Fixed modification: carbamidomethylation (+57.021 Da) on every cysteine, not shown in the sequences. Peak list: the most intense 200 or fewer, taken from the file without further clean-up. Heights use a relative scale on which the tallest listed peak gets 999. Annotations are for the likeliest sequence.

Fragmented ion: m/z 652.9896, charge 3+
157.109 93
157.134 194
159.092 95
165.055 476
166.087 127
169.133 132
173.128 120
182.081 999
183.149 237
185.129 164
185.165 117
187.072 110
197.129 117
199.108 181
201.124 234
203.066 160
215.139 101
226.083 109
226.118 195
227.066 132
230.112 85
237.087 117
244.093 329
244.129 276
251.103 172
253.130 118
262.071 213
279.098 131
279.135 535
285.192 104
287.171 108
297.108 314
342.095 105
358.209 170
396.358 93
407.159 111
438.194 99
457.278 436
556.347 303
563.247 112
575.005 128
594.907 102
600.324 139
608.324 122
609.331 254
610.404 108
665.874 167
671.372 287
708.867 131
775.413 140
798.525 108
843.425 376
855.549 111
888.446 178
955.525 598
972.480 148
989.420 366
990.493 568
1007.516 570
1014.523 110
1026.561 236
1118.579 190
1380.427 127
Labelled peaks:
* 182.08 = y1 +Y
* 297.11 = y2 +D
* 287.17 = b3 +KGT
* 358.21 = b4 +A
* 457.28 = b5 +V
* 556.35 = b6 +V
* 671.37 = b7 +D
* 843.43 = b9 +GD
* 990.49 = b10 +F
* 1118.58 = b11 +K
* 609.33 = b12++ +V
* 665.87 = b13++ +I
* 888.45 = b17++
* 279.10 = y2-H2O
* 407.16 = y3-H2O
* 972.48 = b10-H2O
* 600.32 = b12-H2O++
* 230.11 = int(GTA)
Best hit: KGTAVVDGDFKVISDQDY
ID confidence: very strong
Mods: none
Theoretical neutral mass: 1955.9476 Da
Mass error: -0.3 ppm
Share of listed intensity explained: 37%
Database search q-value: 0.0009
Measured neutral mass: 1955.947 Da

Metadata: Sample from Caenorhabditis elegans. Recorded for this sample: strain: syp-4::ha(ie29); gfp::cosa-1(meIs8); genotype: HA-tagged SYP-4, GFP-tagged COSA-1; material: meiotic nuclei from germline; time: young adult (48 hours after L1); medium: peptone-enriched nematode growth medium with E. coli OP50; treatment: bait: anti-HA antibody (SYP-4::HA); extract: anti-HA immunoprecipitation, in-gel digestion. The proteins underwent chymotrypsin digestion.